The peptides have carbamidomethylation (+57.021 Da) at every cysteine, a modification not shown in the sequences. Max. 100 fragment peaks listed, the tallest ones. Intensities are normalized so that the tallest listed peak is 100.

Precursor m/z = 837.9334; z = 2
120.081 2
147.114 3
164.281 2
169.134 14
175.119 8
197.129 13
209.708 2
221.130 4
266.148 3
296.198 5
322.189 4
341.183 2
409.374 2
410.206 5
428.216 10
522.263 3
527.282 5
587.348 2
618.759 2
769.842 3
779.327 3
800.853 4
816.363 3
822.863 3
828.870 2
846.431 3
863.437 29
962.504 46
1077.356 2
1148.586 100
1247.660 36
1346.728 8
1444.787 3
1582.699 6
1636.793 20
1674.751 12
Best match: SGSPVVWVNNLAEFR (almost certain)
Modifications: none
Mass error: -0.2 ppm
Share of listed intensity explained: 77%
Protein match: Uncharacterized protein LOC113505345 (LOC113505345, A0A7E5WU39)
Protein positions: 329-343
Protein's organism: Trichoplusia ni
Order taken from the database: S1-P4, N9-L11, A12-E13
Peak assignments: F immonium (120.081), int. PV-CO (169.134), y1 (175.119), int. PV (197.129), int. PVV (296.198), y2 (322.189), int. GSPV (341.183), b5-H2O (410.206), b5 (428.216), y4 (522.263), b6 (527.282), y7 (863.437), y8 (962.504), y9 (1148.586), y10 (1247.660), y11 (1346.728)

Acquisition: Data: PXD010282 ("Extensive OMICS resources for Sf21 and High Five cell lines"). The study's record names Spodoptera frugiperda and Trichoplusia ni. Conditions of this sample: strain: High Five; material: cells; extract: tryptic peptides, high pH reversed-phase prefractionated; method: MaxQuant Andromeda peak list, HCD FTMS. Protease: trypsin. Multiply charged fragments may be listed at their singly charged m/z, since the data were charge-deconvoluted.